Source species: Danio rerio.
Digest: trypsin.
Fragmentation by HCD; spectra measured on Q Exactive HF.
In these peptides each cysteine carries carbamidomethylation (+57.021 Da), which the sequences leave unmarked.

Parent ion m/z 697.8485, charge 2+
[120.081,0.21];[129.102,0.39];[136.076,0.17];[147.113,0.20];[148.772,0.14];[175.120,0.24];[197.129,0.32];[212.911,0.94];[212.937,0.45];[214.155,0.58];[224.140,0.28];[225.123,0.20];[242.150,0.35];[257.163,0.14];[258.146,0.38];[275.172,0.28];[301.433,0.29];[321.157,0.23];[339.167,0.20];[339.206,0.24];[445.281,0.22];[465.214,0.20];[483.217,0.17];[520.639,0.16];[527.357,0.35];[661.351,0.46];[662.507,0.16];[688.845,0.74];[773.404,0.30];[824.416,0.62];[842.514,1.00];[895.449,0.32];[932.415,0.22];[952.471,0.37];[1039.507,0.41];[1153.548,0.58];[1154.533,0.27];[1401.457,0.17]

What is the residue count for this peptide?
13 amino acid residues.

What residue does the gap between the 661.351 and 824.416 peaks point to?
Difference 163.065, in line with tyrosine (Y) (residue mass 163.063).

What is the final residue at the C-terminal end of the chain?
Lysine [K].

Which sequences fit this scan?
{"QLNSGAYTDAVQK": "99%"}

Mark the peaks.
prec-H2O++ 688.85
y7 824.42
a2 214.16
y11 1153.55
y6 661.35
y10 1039.51
y1-H2O 129.10
y2-NH3 258.15
y9 952.47
b2 242.15
y8 895.45
b2-H2O 224.14
y2 275.17
b9-H2O 932.42
y4 445.28
y1 147.11
b3-NH3 339.17
b2-NH3 225.12
Y immonium 136.08
b5-NH3 483.22
y2-H2O 257.16